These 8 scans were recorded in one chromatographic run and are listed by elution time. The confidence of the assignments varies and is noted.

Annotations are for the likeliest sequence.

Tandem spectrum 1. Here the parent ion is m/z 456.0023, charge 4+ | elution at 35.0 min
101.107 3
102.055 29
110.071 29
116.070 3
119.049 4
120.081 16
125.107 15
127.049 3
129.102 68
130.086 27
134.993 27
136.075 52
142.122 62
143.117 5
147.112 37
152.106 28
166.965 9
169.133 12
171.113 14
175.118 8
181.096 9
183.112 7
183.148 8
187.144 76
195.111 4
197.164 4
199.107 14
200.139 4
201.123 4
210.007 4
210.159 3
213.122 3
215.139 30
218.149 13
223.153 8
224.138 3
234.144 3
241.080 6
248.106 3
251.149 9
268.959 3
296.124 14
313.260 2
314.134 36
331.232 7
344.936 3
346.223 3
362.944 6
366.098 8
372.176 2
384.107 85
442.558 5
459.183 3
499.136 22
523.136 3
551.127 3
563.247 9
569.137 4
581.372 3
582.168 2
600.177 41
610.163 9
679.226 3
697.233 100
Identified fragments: 101.11 is a1 | 102.06 is Imm-E | 110.07 is Imm-H | 129.10 is y1-H2O | 130.09 is y1-NH3 | 147.11 is y1 | 200.14 is y2-H2O | 201.12 is y2-NH3 | 210.16 is b2-H2O | 218.15 is y2 | 313.26 is a3 | 331.23 is y3 | 581.37 is y5
Top hit: KVLEEENGNNIHIIAK, 65%

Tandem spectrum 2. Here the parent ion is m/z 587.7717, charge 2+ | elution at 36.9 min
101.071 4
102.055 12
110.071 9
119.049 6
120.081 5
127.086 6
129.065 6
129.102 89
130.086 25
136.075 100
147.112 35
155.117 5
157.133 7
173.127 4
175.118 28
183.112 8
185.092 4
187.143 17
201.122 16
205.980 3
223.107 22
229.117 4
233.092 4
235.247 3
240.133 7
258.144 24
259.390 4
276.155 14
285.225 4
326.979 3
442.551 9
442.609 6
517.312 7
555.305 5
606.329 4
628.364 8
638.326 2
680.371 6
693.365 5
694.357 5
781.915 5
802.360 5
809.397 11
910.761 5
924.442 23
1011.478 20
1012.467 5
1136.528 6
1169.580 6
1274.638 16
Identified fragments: none
Top hit: unidentified

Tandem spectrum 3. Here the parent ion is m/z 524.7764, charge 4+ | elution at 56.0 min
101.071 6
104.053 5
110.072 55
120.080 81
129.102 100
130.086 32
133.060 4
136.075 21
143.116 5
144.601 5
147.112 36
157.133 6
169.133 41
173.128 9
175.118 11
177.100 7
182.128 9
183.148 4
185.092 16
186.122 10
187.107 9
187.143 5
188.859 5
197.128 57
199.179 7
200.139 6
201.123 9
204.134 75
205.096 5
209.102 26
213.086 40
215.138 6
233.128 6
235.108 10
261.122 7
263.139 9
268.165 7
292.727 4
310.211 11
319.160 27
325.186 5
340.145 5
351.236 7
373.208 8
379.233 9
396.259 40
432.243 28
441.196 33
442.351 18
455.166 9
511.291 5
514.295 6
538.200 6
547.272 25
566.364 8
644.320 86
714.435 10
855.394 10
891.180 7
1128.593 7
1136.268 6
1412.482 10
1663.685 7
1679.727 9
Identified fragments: 104.05 is Imm-M | 110.07 is Imm-H | 120.08 is Imm-F | 129.10 is y1-H2O | 130.09 is y1-NH3 | 147.11 is y1 | 169.13 is internal-PV-CO | 177.10 is internal-GF-CO | 182.13 is b2-H2O | 185.09 is internal-PD-CO | 186.12 is y2-H2O | 187.11 is y2-NH3 | 197.13 is internal-PV | 200.14 is b2 | 204.13 is y2 | 205.10 is internal-GF | 209.10 is internal-AH | 213.09 is internal-PD | 268.17 is internal-APV | 310.21 is internal-PVI | 319.16 is y3 | 340.15 is internal-AHM | 379.23 is b4-NH3 | 396.26 is b4 | 432.24 is y4 | 441.20 is internal-PDLD | 455.17 is internal-AHMD | 547.27 is y5 | 566.36 is b6 | 644.32 is y6
Top hit: KAPVIGFIAHMDTAPDLDGK, 90%
Molecular formula: C94H150N24O28S; From protein: Peptidase T (HMPREF9195_00208, A0AA87NU30); Protein positions: 68-87; Order taken from the database: K1-A2, P3-V4, I5-G6, F7-A14

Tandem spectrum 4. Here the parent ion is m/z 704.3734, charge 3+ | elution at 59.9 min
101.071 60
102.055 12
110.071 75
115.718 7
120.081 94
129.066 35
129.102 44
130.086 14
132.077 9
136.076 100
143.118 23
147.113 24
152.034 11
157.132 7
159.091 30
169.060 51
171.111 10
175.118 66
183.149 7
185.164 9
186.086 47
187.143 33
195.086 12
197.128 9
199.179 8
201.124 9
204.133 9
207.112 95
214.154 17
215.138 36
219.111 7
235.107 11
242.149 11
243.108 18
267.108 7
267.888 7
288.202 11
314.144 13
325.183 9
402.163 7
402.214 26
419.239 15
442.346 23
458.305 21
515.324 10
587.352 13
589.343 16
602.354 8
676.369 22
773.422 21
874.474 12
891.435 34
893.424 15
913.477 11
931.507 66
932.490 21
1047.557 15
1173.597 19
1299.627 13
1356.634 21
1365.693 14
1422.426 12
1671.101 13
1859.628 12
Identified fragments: none
Top hit: not identified

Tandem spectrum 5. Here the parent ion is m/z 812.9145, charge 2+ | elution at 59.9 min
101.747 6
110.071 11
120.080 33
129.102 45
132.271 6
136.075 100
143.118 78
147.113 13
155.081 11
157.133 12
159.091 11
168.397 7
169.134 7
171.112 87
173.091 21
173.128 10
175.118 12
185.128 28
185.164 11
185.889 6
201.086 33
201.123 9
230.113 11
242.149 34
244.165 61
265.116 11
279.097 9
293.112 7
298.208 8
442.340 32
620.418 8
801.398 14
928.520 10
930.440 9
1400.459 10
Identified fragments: 129.10 is y1-H2O | 136.08 is Imm-Y | 143.12 is a2 | 147.11 is y1 | 157.13 is internal-LA-CO | 171.11 is b2 | 173.09 is internal-AE-CO | 185.13 is internal-LA | 201.09 is internal-AE | 230.11 is internal-TQ | 242.15 is b3 | 244.17 is y2 | 265.12 is internal-EY-CO | 279.10 is internal-YD | 293.11 is internal-EY | 928.52 is y8
Top hit: GLAEYYDTQLNLPK, 75%

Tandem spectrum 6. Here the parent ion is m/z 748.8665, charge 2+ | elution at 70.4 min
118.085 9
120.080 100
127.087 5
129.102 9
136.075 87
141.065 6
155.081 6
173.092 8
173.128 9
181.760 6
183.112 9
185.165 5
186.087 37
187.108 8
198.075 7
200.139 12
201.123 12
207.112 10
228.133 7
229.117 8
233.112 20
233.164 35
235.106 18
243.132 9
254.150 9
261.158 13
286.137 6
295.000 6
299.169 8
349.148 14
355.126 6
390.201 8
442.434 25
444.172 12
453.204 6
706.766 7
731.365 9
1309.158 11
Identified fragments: 118.09 is y1 | 120.08 is Imm-F | 136.08 is Imm-Y | 186.09 is internal-NA | 200.14 is internal-NL-CO | 201.12 is internal-LD-CO | 207.11 is internal-YA-CO | 228.13 is internal-NL | 229.12 is internal-LD | 233.11 is y2 | 233.16 is a2 | 235.11 is internal-YA | 243.13 is internal-IE | 261.16 is b2 | 299.17 is internal-ANL | 349.15 is internal-YAN | 390.20 is b3 | 444.17 is internal-EENA
Top hit: FIEENAVYANLDV, 55%

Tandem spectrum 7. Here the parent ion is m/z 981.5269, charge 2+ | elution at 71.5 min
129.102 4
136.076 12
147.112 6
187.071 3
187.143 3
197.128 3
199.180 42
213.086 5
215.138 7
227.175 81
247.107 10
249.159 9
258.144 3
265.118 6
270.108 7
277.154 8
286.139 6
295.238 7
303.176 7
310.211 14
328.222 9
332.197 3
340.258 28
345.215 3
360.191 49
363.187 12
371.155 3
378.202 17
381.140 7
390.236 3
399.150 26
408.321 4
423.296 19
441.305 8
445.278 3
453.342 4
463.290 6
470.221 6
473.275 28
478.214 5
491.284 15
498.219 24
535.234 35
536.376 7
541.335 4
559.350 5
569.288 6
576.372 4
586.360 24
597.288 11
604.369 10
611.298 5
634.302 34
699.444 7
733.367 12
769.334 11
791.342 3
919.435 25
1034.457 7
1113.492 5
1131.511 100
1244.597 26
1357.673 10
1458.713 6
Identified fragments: none
Top hit: unassigned

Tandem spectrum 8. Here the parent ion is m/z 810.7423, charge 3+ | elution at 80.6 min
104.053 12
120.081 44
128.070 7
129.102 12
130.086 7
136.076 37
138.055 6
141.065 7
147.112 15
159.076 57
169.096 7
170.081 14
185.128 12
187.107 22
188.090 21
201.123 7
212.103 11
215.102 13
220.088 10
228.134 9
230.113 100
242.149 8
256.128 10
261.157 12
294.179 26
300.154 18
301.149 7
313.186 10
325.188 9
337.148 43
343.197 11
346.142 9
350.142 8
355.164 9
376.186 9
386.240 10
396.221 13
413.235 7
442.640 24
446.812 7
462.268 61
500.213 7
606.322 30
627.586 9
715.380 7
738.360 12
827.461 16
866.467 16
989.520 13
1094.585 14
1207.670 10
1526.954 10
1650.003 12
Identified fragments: none
Top hit: unassigned
A peptide near this m/z would explain some peaks: TGALAIDIFLGSPAFK (2+, m/z 810.95): 147.11 is y1 | 159.08 is b2 | 230.11 is b3 | 294.18 is y2 | 343.20 is b4 | 462.27 is y4 | 606.32 is y6 | 1094.59 is y10 | 1207.67 is y11

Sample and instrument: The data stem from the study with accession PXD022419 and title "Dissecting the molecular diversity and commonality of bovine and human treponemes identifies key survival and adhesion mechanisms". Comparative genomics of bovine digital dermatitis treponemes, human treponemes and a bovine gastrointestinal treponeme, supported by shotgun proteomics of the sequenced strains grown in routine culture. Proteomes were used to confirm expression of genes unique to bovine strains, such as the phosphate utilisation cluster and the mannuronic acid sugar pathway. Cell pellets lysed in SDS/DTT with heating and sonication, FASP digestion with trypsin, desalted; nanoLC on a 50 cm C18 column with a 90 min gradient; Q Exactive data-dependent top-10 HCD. Protein digestion was performed with trypsin. For these measurements the instrument was Q Exactive.